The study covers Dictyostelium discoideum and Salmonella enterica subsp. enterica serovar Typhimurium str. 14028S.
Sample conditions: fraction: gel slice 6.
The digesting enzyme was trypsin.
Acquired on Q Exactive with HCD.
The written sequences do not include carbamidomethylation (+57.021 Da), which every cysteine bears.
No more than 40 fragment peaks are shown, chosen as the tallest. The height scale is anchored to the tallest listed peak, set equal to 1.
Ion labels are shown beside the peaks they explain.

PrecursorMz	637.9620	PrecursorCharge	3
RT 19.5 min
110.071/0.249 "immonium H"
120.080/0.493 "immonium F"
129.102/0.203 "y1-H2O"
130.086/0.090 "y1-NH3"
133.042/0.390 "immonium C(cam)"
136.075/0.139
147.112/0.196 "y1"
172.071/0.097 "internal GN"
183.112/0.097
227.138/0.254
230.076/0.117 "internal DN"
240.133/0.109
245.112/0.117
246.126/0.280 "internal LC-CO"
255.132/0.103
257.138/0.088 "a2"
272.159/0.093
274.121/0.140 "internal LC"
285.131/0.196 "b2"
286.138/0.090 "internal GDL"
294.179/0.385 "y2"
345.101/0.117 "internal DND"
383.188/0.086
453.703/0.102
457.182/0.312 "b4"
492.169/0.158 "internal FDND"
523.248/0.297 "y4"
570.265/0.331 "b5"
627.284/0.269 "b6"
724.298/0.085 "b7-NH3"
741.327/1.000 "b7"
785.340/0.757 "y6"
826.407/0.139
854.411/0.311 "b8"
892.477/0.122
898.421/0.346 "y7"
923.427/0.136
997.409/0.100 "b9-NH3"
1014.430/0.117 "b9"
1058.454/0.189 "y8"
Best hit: HFGDLGNLCIFDNDFK
Estimated probability: 99%
PTMs: only the fixed ones | Mass error: +1.1 ppm | Share of listed intensity explained: 83% | Bond coverage: 11 of 15 | Protein: Extracellular superoxide dismutase [Cu-Zn] 2 (sodB, Q54RN1) | Species: Dictyostelium discoideum | Neutral mass: 1910.864 Da | Order not shown by the fragments: H1-F2, G3-D4, F11-D12, N13-D14